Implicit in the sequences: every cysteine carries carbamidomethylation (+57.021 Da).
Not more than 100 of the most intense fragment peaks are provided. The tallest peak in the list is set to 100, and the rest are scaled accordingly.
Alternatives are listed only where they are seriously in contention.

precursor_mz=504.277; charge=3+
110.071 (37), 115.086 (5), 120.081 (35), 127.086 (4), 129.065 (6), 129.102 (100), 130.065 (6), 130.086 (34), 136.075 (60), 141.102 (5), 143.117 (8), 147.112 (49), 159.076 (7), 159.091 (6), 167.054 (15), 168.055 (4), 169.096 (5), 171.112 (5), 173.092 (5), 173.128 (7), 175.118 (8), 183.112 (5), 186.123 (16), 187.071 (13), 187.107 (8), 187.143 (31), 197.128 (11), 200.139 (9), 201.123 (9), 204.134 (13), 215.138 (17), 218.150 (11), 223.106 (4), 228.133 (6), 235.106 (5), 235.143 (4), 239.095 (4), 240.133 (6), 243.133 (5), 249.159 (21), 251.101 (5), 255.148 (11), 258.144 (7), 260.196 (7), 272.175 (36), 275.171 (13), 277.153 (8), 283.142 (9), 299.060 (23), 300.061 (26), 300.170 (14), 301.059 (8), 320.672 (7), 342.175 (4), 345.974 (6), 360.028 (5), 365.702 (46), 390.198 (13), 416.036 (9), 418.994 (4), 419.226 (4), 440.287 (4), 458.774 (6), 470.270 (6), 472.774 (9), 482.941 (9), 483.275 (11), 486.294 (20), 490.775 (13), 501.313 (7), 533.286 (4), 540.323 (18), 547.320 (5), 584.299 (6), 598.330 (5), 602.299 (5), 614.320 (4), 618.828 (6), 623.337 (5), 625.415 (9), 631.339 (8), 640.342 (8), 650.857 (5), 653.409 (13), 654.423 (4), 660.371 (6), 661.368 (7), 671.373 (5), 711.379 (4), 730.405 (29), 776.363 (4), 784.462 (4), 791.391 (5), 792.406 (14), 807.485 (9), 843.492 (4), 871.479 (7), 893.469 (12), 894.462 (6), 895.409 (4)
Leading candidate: VRNIGIM(ox)AHIDAGK
P(correct): 99%
Chemical formula: C64H111N21O19S
Calculated monoisotopic mass: 1509.8086 Da
Matched intensity: 36%
Backbone bonds with an ion: 8 of 13
Observed mass: 1509.809 Da
Order not fixed by the main ion series: V1-G5, H9-I10
Fragment ions: 147.112: y1 | 204.134: y2 | 275.171: y3 | 390.198: y4 | 640.342: y6 | 320.672: y6(2+) | 711.379: y7 | 540.323: b5 | 653.409: b6 | 871.479: b8 | 618.828: b11(2+) | 129.102: y1-H2O | 130.086: y1-NH3 | 186.123: y2-H2O | 187.107: y2-NH3 | 258.144: y3-NH3 | 120.081: b2-NH3(2+) | 807.485: b8-CH4SO | 625.415: a6 | 482.941: precursor-CH4SO(3+) | 110.071: imm H | 483.275: precursor-CH4SO(3+) iso1

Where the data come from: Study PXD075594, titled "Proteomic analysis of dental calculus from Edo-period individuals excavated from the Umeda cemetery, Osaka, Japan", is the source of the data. Sample details: organism: Homo sapiens; material: dental calculus (archaeological). The enzyme used for digestion was trypsin. Note that the data were acquired on Q Exactive Plus with HCD fragmentation.